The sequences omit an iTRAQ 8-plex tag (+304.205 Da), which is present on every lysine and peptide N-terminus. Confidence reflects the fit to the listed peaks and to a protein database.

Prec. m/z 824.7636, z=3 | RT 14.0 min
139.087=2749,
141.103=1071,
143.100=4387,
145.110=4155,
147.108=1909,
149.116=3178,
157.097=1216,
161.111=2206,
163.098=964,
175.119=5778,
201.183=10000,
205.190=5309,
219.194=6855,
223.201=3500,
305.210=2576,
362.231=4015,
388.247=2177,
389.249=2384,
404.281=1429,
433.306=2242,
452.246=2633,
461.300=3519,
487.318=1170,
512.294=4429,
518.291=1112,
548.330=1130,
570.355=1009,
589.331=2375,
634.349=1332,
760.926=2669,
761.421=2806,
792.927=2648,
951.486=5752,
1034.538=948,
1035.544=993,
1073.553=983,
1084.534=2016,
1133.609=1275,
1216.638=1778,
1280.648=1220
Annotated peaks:
- y_1, 175.119
- intact tag, 305.210
- b_1, 362.231
- y_3, 389.249
- a_2, 433.306
- b_2, 461.300
- y_4, 518.291
- b_3, 548.330
- y_5, 589.331
- y_11(2+), 761.421
- b_8, 951.486
- b_17-NH3(2+), 1084.534
Leading candidate: GVSSSGGDGQDEAKAETIR (prob. 90%)
Elemental formula: C87[13C]14H170N30[15N]2O39 | Calculated mass: 2471.2713 Da | Error: -1.0 ppm | Intensity explained: 32% | Backbone bonds with an ion: 8 of 18 | Organism: Acanthochromis polyacanthus | Neutral mass: 2471.269 Da | Order not shown by the fragments: S4-D8, G9-K14, T17-I18

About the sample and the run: Species: Acanthochromis polyacanthus. The sample: material: whole brain; time: juvenile, 5 weeks old; extract: protein, tryptic peptides, SCX fractionated; mixed channels: control and elevated CO2 (short-term, long-term, inter-generational) for sensitive and tolerant parental phenotypes. Protease used: trypsin. The measurements were made on Q Exactive HF.